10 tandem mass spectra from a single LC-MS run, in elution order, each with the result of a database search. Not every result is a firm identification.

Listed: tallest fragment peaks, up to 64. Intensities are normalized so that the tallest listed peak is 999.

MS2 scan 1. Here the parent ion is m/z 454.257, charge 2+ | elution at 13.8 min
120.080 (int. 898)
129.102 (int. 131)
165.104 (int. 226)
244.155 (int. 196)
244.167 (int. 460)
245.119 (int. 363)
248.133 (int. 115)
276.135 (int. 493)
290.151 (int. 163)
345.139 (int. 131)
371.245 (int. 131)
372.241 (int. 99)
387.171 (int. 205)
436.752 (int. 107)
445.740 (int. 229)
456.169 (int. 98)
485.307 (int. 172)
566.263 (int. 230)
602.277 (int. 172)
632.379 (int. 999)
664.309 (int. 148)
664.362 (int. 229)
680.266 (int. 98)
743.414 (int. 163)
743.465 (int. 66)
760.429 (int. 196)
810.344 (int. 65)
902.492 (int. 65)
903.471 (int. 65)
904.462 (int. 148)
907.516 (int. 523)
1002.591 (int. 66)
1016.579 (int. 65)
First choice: FQFQIPK - 0.95
Matched peaks:
120.080 (int. 898) imm. F
129.102 (int. 131) y1-H2O
165.104 (int. 226) ?
244.155 (int. 196) ?
244.167 (int. 460) y2
245.119 (int. 363) ?
248.133 (int. 115) ?
276.135 (int. 493) b2
290.151 (int. 163) ?
345.139 (int. 131) ?
371.245 (int. 131) ?
372.241 (int. 99) ?
387.171 (int. 205) ?
436.752 (int. 107) ?
445.740 (int. 229) prec-NH3++
456.169 (int. 98) ?
485.307 (int. 172) y4
566.263 (int. 230) ?
602.277 (int. 172) ?
632.379 (int. 999) y5
664.309 (int. 148) ?
664.362 (int. 229) ?
680.266 (int. 98) ?
743.414 (int. 163) y6-NH3
743.465 (int. 66) ?
760.429 (int. 196) ?
810.344 (int. 65) ?
902.492 (int. 65) ?
903.471 (int. 65) ?
904.462 (int. 148) ?
907.516 (int. 523) ?
1002.591 (int. 66) ?
1016.579 (int. 65) ?

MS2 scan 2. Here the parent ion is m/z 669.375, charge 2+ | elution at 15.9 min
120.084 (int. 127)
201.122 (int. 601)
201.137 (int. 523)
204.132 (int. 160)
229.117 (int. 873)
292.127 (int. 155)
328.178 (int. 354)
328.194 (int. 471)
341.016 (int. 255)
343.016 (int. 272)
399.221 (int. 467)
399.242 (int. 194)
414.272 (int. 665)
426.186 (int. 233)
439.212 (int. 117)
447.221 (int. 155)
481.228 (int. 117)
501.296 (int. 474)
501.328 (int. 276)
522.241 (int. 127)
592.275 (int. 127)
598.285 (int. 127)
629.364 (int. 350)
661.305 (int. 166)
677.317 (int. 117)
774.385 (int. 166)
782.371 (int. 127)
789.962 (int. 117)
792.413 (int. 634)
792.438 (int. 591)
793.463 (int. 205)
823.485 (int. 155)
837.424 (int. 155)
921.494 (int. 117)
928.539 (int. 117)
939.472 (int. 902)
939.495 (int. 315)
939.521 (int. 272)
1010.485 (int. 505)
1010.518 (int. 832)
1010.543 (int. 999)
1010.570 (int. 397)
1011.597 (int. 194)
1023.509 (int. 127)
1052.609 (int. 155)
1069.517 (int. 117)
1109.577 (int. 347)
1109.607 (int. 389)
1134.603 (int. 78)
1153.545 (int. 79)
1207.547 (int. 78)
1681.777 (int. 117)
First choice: DLVAFYKSPLGK - 0.80
Matched peaks:
120.084 (int. 127) ?
201.122 (int. 601) a2
201.137 (int. 523) ?
204.132 (int. 160) y2
229.117 (int. 873) b2
292.127 (int. 155) ?
328.178 (int. 354) b3
328.194 (int. 471) ?
341.016 (int. 255) ?
343.016 (int. 272) ?
399.221 (int. 467) b4
399.242 (int. 194) ?
414.272 (int. 665) y4
426.186 (int. 233) ?
439.212 (int. 117) ?
447.221 (int. 155) ?
481.228 (int. 117) ?
501.296 (int. 474) y5
501.328 (int. 276) ?
522.241 (int. 127) ?
592.275 (int. 127) ?
598.285 (int. 127) ?
629.364 (int. 350) ?
661.305 (int. 166) ?
677.317 (int. 117) ?
774.385 (int. 166) ?
782.371 (int. 127) ?
789.962 (int. 117) ?
792.413 (int. 634) ?
792.438 (int. 591) ?
793.463 (int. 205) ?
823.485 (int. 155) ?
837.424 (int. 155) ?
921.494 (int. 117) y8-H2O
928.539 (int. 117) ?
939.472 (int. 902) ?
939.495 (int. 315) ?
939.521 (int. 272) y8
1010.485 (int. 505) ?
1010.518 (int. 832) ?
1010.543 (int. 999) ?
1010.570 (int. 397) y9
1011.597 (int. 194) ?
1023.509 (int. 127) ?
1052.609 (int. 155) ?
1069.517 (int. 117) ?
1109.577 (int. 347) ?
1109.607 (int. 389) y10
1134.603 (int. 78) b10
1153.545 (int. 79) ?
1207.547 (int. 78) ?
1681.777 (int. 117) ?

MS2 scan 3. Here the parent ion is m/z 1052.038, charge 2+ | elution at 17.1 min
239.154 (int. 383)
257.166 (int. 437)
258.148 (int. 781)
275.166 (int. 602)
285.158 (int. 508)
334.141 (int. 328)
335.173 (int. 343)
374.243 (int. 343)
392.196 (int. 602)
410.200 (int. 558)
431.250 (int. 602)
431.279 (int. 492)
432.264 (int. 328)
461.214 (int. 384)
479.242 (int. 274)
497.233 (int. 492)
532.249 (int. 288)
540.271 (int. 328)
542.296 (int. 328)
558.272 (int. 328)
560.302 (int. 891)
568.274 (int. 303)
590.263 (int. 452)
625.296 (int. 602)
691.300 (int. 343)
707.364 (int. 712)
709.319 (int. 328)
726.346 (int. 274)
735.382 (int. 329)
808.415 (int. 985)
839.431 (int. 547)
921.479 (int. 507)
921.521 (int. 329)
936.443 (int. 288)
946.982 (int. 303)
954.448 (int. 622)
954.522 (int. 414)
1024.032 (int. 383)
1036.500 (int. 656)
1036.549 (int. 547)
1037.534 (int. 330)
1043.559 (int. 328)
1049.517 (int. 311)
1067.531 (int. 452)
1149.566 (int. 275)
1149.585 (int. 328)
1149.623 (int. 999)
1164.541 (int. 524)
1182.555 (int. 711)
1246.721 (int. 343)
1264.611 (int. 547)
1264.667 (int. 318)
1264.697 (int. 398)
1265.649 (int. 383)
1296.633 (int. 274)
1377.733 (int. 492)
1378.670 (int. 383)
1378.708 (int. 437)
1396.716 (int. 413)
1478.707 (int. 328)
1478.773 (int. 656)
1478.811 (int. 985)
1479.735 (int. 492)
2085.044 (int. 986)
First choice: GPGPTSQTLDLDITFEGVQK - 0.98
Matched peaks:
239.154 (int. 383) ?
257.166 (int. 437) ?
258.148 (int. 781) y2-NH3
275.166 (int. 602) y2
285.158 (int. 508) int(GVQ)
334.141 (int. 328) int(FEG)
335.173 (int. 343) ?
374.243 (int. 343) y3
392.196 (int. 602) b5-H2O
410.200 (int. 558) b5
431.250 (int. 602) ?
431.279 (int. 492) ?
432.264 (int. 328) ?
461.214 (int. 384) ?
479.242 (int. 274) ?
497.233 (int. 492) b6
532.249 (int. 288) ?
540.271 (int. 328) ?
542.296 (int. 328) y5-H2O
558.272 (int. 328) ?
560.302 (int. 891) y5
568.274 (int. 303) int(PGPTSQ)
590.263 (int. 452) ?
625.296 (int. 602) b7
691.300 (int. 343) ?
707.364 (int. 712) y6
709.319 (int. 328) b8-NH3
726.346 (int. 274) b8
735.382 (int. 329) ?
808.415 (int. 985) y7
839.431 (int. 547) b9
921.479 (int. 507) ?
921.521 (int. 329) y8
936.443 (int. 288) b10-H2O
946.982 (int. 303) ?
954.448 (int. 622) b10
954.522 (int. 414) ?
1024.032 (int. 383) ?
1036.500 (int. 656) ?
1036.549 (int. 547) y9
1037.534 (int. 330) ?
1043.559 (int. 328) ?
1049.517 (int. 311) b11-H2O
1067.531 (int. 452) b11
1149.566 (int. 275) ?
1149.585 (int. 328) ?
1149.623 (int. 999) y10
1164.541 (int. 524) b12-H2O
1182.555 (int. 711) b12
1246.721 (int. 343) ?
1264.611 (int. 547) ?
1264.667 (int. 318) y11
1264.697 (int. 398) ?
1265.649 (int. 383) ?
1296.633 (int. 274) ?
1377.733 (int. 492) y12
1378.670 (int. 383) b14-H2O
1378.708 (int. 437) ?
1396.716 (int. 413) b14
1478.707 (int. 328) ?
1478.773 (int. 656) y13
1478.811 (int. 985) ?
1479.735 (int. 492) ?
2085.044 (int. 986) ?

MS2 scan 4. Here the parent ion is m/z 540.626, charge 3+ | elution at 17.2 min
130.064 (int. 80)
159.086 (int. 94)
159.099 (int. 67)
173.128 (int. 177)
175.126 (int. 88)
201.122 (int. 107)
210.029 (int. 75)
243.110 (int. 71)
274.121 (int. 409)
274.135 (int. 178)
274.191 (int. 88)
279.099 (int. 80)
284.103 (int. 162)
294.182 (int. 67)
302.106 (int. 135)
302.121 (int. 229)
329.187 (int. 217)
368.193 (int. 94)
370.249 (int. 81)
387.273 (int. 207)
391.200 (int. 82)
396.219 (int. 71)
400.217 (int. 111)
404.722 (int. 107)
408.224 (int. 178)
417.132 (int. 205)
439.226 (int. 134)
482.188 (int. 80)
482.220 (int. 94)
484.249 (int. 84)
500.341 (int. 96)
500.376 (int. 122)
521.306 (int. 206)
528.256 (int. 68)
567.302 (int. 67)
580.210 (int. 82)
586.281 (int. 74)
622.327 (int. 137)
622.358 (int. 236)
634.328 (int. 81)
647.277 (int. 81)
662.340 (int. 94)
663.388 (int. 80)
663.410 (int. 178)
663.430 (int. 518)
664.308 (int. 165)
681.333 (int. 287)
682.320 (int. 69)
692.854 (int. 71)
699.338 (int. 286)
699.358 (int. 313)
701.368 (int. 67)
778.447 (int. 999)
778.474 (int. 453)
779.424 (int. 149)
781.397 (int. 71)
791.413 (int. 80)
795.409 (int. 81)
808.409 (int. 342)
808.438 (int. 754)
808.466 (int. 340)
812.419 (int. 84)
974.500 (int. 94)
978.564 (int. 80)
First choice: SLQAGANGIWTLNFK - 0.99
Matched peaks:
130.064 (int. 80) ?
159.086 (int. 94) ?
159.099 (int. 67) ?
173.128 (int. 177) a2
175.126 (int. 88) ?
201.122 (int. 107) b2
210.029 (int. 75) ?
243.110 (int. 71) int(GAN)
274.121 (int. 409) ?
274.135 (int. 178) ?
274.191 (int. 88) ?
279.099 (int. 80) ?
284.103 (int. 162) ?
294.182 (int. 67) y2
302.106 (int. 135) ?
302.121 (int. 229) ?
329.187 (int. 217) b3
368.193 (int. 94) ?
370.249 (int. 81) ?
387.273 (int. 207) ?
391.200 (int. 82) y3-NH3
396.219 (int. 71) ?
400.217 (int. 111) b4
404.722 (int. 107) y6++
408.224 (int. 178) y3
417.132 (int. 205) ?
439.226 (int. 134) b5-H2O
482.188 (int. 80) ?
482.220 (int. 94) ?
484.249 (int. 84) ?
500.341 (int. 96) ?
500.376 (int. 122) ?
521.306 (int. 206) y4
528.256 (int. 68) ?
567.302 (int. 67) ?
580.210 (int. 82) ?
586.281 (int. 74) ?
622.327 (int. 137) ?
622.358 (int. 236) y5
634.328 (int. 81) ?
647.277 (int. 81) ?
662.340 (int. 94) ?
663.388 (int. 80) ?
663.410 (int. 178) ?
663.430 (int. 518) ?
664.308 (int. 165) ?
681.333 (int. 287) b8-H2O
682.320 (int. 69) b8-NH3
692.854 (int. 71) ?
699.338 (int. 286) b8
699.358 (int. 313) ?
701.368 (int. 67) y13-H2O++
778.447 (int. 999) ?
778.474 (int. 453) ?
779.424 (int. 149) ?
781.397 (int. 71) ?
791.413 (int. 80) y6-NH3
795.409 (int. 81) b9-NH3
808.409 (int. 342) ?
808.438 (int. 754) y6
808.466 (int. 340) ?
812.419 (int. 84) b9
974.500 (int. 94) ?
978.564 (int. 80) ?

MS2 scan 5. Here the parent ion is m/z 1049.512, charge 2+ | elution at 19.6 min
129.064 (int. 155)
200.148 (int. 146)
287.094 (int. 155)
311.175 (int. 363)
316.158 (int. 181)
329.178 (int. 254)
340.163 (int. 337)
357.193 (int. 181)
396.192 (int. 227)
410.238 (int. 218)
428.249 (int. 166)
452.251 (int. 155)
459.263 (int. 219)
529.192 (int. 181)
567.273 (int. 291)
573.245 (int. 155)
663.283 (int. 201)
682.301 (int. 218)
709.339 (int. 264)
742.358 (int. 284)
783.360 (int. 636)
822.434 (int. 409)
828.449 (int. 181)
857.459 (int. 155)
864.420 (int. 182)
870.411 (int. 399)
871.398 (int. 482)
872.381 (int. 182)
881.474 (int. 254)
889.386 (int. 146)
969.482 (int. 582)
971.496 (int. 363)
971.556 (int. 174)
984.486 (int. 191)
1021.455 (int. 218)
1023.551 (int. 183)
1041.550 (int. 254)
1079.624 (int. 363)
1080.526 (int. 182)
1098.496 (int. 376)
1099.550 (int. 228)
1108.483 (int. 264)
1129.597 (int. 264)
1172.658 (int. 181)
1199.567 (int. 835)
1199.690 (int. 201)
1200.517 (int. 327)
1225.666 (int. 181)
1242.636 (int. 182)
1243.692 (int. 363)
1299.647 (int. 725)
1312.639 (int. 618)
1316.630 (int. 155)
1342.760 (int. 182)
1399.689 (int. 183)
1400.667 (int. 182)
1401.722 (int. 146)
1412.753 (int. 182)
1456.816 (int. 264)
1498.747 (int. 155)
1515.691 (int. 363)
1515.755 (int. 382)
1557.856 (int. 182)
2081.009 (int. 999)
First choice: QLDLNDSLTEVSGC(cam)MLFR - 0.90
Matched peaks:
129.064 (int. 155) ?
200.148 (int. 146) ?
287.094 (int. 155) ?
311.175 (int. 363) ?
316.158 (int. 181) ?
329.178 (int. 254) a3
340.163 (int. 337) ?
357.193 (int. 181) ?
396.192 (int. 227) ?
410.238 (int. 218) ?
428.249 (int. 166) ?
452.251 (int. 155) b4-H2O
459.263 (int. 219) ?
529.192 (int. 181) ?
567.273 (int. 291) b5-NH3
573.245 (int. 155) ?
663.283 (int. 201) ?
682.301 (int. 218) b6-NH3
709.339 (int. 264) ?
742.358 (int. 284) ?
783.360 (int. 636) y6
822.434 (int. 409) ?
828.449 (int. 181) ?
857.459 (int. 155) ?
864.420 (int. 182) ?
870.411 (int. 399) y7
871.398 (int. 482) ?
872.381 (int. 182) ?
881.474 (int. 254) ?
889.386 (int. 146) ?
969.482 (int. 582) y8
971.496 (int. 363) ?
971.556 (int. 174) ?
984.486 (int. 191) ?
1021.455 (int. 218) ?
1023.551 (int. 183) ?
1041.550 (int. 254) ?
1079.624 (int. 363) ?
1080.526 (int. 182) y9-H2O
1098.496 (int. 376) y9
1099.550 (int. 228) ?
1108.483 (int. 264) ?
1129.597 (int. 264) ?
1172.658 (int. 181) ?
1199.567 (int. 835) y10
1199.690 (int. 201) ?
1200.517 (int. 327) ?
1225.666 (int. 181) ?
1242.636 (int. 182) ?
1243.692 (int. 363) ?
1299.647 (int. 725) ?
1312.639 (int. 618) y11
1316.630 (int. 155) ?
1342.760 (int. 182) ?
1399.689 (int. 183) y12
1400.667 (int. 182) ?
1401.722 (int. 146) ?
1412.753 (int. 182) ?
1456.816 (int. 264) ?
1498.747 (int. 155) ?
1515.691 (int. 363) b14-NH3
1515.755 (int. 382) ?
1557.856 (int. 182) ?
2081.009 (int. 999) ?

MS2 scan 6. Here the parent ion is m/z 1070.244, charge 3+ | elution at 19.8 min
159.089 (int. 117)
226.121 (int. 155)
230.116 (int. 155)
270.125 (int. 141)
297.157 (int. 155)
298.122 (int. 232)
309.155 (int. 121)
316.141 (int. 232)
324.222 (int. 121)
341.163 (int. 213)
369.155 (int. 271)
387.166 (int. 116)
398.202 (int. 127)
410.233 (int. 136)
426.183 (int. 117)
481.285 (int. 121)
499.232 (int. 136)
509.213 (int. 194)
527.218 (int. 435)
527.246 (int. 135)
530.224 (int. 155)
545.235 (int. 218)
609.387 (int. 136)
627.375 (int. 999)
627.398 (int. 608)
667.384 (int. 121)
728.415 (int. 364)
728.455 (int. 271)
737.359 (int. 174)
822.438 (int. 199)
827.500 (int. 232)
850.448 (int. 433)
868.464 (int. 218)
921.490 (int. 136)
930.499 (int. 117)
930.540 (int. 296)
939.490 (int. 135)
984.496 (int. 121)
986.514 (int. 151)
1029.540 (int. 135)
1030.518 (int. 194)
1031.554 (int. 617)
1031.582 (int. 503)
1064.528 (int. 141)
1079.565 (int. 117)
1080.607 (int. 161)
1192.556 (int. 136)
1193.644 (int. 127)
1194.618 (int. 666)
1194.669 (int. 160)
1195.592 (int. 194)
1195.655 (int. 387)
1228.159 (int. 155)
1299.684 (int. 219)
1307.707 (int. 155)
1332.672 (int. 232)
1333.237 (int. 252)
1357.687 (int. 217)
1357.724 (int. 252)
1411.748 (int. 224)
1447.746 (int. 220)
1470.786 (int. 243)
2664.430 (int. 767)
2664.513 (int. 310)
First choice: unassigned

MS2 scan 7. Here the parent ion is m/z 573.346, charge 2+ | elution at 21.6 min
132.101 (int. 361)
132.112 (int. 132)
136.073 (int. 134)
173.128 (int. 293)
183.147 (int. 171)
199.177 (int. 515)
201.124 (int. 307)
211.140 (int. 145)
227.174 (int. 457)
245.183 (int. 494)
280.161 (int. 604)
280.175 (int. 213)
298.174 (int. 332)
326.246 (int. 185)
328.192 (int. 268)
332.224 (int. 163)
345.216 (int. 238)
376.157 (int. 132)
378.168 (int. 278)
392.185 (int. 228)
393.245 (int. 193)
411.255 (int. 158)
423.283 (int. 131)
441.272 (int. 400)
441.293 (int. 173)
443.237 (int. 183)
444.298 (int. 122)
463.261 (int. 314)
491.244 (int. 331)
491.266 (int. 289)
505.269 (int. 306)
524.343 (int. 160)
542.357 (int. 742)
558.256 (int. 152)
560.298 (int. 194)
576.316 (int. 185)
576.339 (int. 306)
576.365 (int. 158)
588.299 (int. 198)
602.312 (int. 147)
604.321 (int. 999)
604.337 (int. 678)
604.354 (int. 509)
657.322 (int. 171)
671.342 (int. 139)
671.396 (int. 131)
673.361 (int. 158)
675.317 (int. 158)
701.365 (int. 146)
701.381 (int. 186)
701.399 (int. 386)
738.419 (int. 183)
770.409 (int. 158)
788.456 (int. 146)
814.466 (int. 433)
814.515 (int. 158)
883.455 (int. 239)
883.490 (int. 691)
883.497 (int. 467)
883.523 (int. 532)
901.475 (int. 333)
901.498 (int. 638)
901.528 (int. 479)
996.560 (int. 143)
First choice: LIVDYPISIL - 0.99
Matched peaks:
132.101 (int. 361) y1
132.112 (int. 132) ?
136.073 (int. 134) imm. Y
173.128 (int. 293) ?
183.147 (int. 171) ?
199.177 (int. 515) a2
201.124 (int. 307) ?
211.140 (int. 145) ?
227.174 (int. 457) b2
245.183 (int. 494) y2
280.161 (int. 604) ?
280.175 (int. 213) ?
298.174 (int. 332) int(PIS)
326.246 (int. 185) b3
328.192 (int. 268) ?
332.224 (int. 163) y3
345.216 (int. 238) ?
376.157 (int. 132) ?
378.168 (int. 278) ?
392.185 (int. 228) ?
393.245 (int. 193) ?
411.255 (int. 158) int(PISI)
423.283 (int. 131) ?
441.272 (int. 400) b4
441.293 (int. 173) ?
443.237 (int. 183) ?
444.298 (int. 122) ?
463.261 (int. 314) ?
491.244 (int. 331) int(IVDY)
491.266 (int. 289) ?
505.269 (int. 306) ?
524.343 (int. 160) y5-H2O
542.357 (int. 742) y5
558.256 (int. 152) ?
560.298 (int. 194) ?
576.316 (int. 185) ?
576.339 (int. 306) a5
576.365 (int. 158) ?
588.299 (int. 198) ?
602.312 (int. 147) ?
604.321 (int. 999) ?
604.337 (int. 678) b5
604.354 (int. 509) ?
657.322 (int. 171) ?
671.342 (int. 139) ?
671.396 (int. 131) ?
673.361 (int. 158) ?
675.317 (int. 158) ?
701.365 (int. 146) ?
701.381 (int. 186) b6
701.399 (int. 386) ?
738.419 (int. 183) ?
770.409 (int. 158) ?
788.456 (int. 146) ?
814.466 (int. 433) b7
814.515 (int. 158) ?
883.455 (int. 239) ?
883.490 (int. 691) b8-H2O
883.497 (int. 467) ?
883.523 (int. 532) ?
901.475 (int. 333) ?
901.498 (int. 638) b8
901.528 (int. 479) ?
996.560 (int. 143) b9-H2O

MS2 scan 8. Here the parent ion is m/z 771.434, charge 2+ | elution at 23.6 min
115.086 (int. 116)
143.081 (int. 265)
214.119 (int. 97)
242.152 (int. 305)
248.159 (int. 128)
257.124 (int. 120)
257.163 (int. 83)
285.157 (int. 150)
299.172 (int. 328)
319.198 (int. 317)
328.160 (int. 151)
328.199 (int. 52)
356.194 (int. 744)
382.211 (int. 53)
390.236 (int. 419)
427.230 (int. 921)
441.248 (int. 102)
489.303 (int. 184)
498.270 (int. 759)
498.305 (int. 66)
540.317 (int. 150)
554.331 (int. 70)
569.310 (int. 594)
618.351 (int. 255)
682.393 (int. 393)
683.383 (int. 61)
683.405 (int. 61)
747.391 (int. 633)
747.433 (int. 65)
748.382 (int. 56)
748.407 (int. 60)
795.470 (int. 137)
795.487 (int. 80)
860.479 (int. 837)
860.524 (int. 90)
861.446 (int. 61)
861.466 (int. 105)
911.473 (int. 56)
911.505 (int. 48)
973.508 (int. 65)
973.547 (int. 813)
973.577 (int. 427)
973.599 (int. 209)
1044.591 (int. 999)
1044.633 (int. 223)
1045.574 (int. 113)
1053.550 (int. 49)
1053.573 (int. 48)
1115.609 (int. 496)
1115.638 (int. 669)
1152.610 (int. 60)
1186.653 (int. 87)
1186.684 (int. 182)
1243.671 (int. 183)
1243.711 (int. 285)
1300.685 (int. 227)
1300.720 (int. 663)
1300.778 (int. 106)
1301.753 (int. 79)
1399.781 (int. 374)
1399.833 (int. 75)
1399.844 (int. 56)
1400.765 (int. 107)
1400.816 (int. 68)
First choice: no confident match

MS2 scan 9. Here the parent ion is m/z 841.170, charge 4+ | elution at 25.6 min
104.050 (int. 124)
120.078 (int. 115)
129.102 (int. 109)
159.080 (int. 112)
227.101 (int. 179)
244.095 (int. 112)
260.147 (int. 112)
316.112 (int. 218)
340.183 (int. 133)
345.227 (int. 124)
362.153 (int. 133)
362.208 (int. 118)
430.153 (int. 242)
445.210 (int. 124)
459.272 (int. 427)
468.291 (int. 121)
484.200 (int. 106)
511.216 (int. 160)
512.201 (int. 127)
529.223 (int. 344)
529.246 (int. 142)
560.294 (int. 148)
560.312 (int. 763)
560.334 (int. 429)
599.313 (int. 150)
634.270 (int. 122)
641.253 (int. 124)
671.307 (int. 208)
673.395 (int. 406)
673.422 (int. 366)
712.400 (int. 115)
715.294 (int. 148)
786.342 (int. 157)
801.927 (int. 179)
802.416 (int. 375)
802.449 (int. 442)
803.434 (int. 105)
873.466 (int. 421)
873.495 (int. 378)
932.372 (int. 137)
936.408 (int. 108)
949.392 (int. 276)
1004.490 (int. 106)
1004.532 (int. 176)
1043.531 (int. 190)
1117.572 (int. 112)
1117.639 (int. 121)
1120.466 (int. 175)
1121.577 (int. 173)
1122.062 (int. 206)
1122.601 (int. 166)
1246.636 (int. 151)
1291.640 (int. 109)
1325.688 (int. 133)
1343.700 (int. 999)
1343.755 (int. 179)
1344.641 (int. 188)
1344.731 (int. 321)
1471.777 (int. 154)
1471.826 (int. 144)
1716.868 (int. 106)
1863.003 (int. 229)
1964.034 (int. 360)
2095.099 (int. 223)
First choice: DAENVEAAYKFM(ox)NYLLEPKVM(ox)AEITNAVR - 0.90
Matched peaks:
104.050 (int. 124) imm. M
120.078 (int. 115) imm. F
129.102 (int. 109) ?
159.080 (int. 112) ?
227.101 (int. 179) int(EP)
244.095 (int. 112) ?
260.147 (int. 112) ?
316.112 (int. 218) b3
340.183 (int. 133) ?
345.227 (int. 124) y3
362.153 (int. 133) ?
362.208 (int. 118) ?
430.153 (int. 242) b4
445.210 (int. 124) ?
459.272 (int. 427) y4
468.291 (int. 121) ?
484.200 (int. 106) ?
511.216 (int. 160) b5-H2O
512.201 (int. 127) b5-NH3
529.223 (int. 344) b5
529.246 (int. 142) ?
560.294 (int. 148) y10++
560.312 (int. 763) y5
560.334 (int. 429) ?
599.313 (int. 150) ?
634.270 (int. 122) ?
641.253 (int. 124) b6-NH3
671.307 (int. 208) ?
673.395 (int. 406) y6
673.422 (int. 366) ?
712.400 (int. 115) ?
715.294 (int. 148) ?
786.342 (int. 157) ?
801.927 (int. 179) ?
802.416 (int. 375) ?
802.449 (int. 442) y7
803.434 (int. 105) ?
873.466 (int. 421) y8
873.495 (int. 378) ?
932.372 (int. 137) ?
936.408 (int. 108) ?
949.392 (int. 276) ?
1004.490 (int. 106) ?
1004.532 (int. 176) ?
1043.531 (int. 190) ?
1117.572 (int. 112) ?
1117.639 (int. 121) ?
1120.466 (int. 175) ?
1121.577 (int. 173) ?
1122.062 (int. 206) ?
1122.601 (int. 166) ?
1246.636 (int. 151) ?
1291.640 (int. 109) ?
1325.688 (int. 133) ?
1343.700 (int. 999) y23-H2O++
1343.755 (int. 179) ?
1344.641 (int. 188) ?
1344.731 (int. 321) y12
1471.777 (int. 154) ?
1471.826 (int. 144) ?
1716.868 (int. 106) ?
1863.003 (int. 229) y16
1964.034 (int. 360) ?
2095.099 (int. 223) ?

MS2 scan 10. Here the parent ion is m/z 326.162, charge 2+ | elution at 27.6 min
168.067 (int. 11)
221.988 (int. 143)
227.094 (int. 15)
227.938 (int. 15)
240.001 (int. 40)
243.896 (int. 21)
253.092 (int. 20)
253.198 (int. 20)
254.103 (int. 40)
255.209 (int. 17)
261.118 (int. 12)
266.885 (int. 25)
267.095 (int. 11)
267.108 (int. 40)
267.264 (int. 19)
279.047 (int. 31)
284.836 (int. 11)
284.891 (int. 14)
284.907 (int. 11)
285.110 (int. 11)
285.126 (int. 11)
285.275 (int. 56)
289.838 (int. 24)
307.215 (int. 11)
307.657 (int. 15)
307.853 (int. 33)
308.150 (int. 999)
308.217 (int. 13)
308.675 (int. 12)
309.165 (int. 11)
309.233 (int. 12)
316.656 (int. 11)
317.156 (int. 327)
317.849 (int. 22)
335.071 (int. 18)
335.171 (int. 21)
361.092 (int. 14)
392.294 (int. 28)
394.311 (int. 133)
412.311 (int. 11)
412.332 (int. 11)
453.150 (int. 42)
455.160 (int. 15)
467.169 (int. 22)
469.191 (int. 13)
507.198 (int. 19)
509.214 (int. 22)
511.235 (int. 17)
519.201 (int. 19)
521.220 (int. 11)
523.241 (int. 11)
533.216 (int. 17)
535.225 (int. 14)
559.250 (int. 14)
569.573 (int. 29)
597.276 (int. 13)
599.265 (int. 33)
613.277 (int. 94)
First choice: unknown

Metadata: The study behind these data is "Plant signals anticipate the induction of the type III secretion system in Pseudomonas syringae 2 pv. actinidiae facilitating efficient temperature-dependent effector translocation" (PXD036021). Taxonomy: Pseudomonas syringae. Culture supernatants concentrated (3 kDa), acetone precipitated, solubilized in urea/thiourea/CHAPS, trypsin digested; micro-LC C18, TripleTOF 5600+, DDA and DIA (SWATH) label-free. The protease used was trypsin. The experiment used TripleTOF 5600 as its mass spectrometer.